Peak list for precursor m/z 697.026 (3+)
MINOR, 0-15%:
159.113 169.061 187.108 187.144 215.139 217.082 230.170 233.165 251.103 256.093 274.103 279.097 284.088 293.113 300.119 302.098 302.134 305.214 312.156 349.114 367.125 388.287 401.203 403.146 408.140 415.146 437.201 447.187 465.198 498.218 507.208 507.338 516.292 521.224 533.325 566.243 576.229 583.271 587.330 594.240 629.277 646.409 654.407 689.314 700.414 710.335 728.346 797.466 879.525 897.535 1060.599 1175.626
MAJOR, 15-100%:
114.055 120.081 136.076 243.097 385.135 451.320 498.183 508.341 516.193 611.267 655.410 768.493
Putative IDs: {"(ac)-AEGDTLVSVDYEIFGK(tmtpro)": "99%"}
Elemental formula: C88[13C]7H146N18[15N]2O32; Theoretical neutral mass: 2088.0588 Da; Share of listed intensity explained: 84%; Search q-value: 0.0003; Protein's organism: Rattus norvegicus; Measured neutral mass: 2088.056 Da
Assignments:
ion	m/z
y(1)+ +K(tmtpro)	451.320
y(2)+ +G	508.341
y(3)+ +F	655.410
y(4)+ +I	768.493
y(5)+ +E	897.535
y(6)+ +Y	1060.599
y(7)+ +D	1175.626
b(1)+ +(ac)-A	114.055
b(2)+ +E	243.097
b(3)+ +G	300.119
b(4)+ +D	415.146
b(5)+ +T	516.193
b(6)+ +L	629.277
b(7)+ +V	728.346
y(5)-H2O+	879.525
b(5)-H2O+	498.183
b(6)-H2O+	611.267
b(7)-H2O+	710.335
internal-VS-CO	159.113
internal-VS	187.108
internal-TL-CO	187.144
internal-TL	215.139
internal-DT	217.082
internal-DY-CO	251.103
internal-GDT-H2O	256.093
internal-GDT	274.103
internal-DY	279.097
internal-EGD-H2O	284.088
internal-YE	293.113
internal-EGD	302.098
internal-SVD	302.134
internal-VSVD	401.203
internal-EGDT	403.146
internal-DYE	408.140
internal-SVDY	465.198
internal-VDYE	507.208
internal-DYEI	521.224
Imm-F	120.081
Imm-Y	136.076
whole tag	305.214

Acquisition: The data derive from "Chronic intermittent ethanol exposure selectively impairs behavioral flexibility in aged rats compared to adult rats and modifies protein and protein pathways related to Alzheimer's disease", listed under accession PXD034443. Species: Rattus norvegicus. Conditions of this sample: material: hippocampus; time: young adult (8 weeks old at start); tmt mix: ethanol gavage and water gavage rats; fraction: 15. Protease for the digest: trypsin. MS instrument: Q Exactive HF.